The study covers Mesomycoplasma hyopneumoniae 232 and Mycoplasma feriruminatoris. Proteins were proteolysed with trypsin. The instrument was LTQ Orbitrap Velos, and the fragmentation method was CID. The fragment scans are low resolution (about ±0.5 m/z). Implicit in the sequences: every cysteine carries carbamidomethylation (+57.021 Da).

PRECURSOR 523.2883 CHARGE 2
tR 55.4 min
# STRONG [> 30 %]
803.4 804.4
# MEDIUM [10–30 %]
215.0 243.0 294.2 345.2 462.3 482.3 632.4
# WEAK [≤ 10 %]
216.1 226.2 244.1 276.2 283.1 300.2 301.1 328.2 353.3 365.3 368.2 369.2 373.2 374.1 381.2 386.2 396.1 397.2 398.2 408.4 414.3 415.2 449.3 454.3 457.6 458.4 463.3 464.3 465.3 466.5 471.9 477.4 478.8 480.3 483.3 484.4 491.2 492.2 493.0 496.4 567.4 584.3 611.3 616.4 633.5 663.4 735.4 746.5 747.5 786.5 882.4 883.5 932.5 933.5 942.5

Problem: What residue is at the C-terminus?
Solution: K, lysine.

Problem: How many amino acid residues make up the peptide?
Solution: Residues: 10.

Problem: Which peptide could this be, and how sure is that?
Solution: LEGNLGPAFK, firm

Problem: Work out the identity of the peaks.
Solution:
294.2: y(2)
365.3: y(3)
462.3: y(4)
632.4: y(6)
746.5: y(7)
803.4: y(8)
932.5: y(9)
243.0: b(2)
300.2: b(3)
414.3: b(4)
584.3: b(6)
276.2: y(2)-H2O
786.5: y(8)-NH3
396.1: b(4)-H2O
397.2: b(4)-NH3
663.4: b(7)-H2O
735.4: b(8)-NH3
882.4: b(9)-NH3
215.0: a(2)
386.2: a(4)
398.2: b(4)-NH3 iso1
415.2: b(4) iso1
463.3: y(4) iso1
633.5: y(6) iso1
747.5: y(7) iso1
804.4: y(8) iso1
883.5: b(9)-NH3 iso1
933.5: y(9) iso1

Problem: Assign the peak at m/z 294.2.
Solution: The peak at m/z 294.2 is y(2): the last 2 residues (FK), charge 1+.

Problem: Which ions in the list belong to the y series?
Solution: y2, y3, y4, y6, y7, y8 and y9.

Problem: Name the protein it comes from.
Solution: Lipoprotein (mhp378, Q600S6, Mesomycoplasma hyopneumoniae), residues 697 to 706.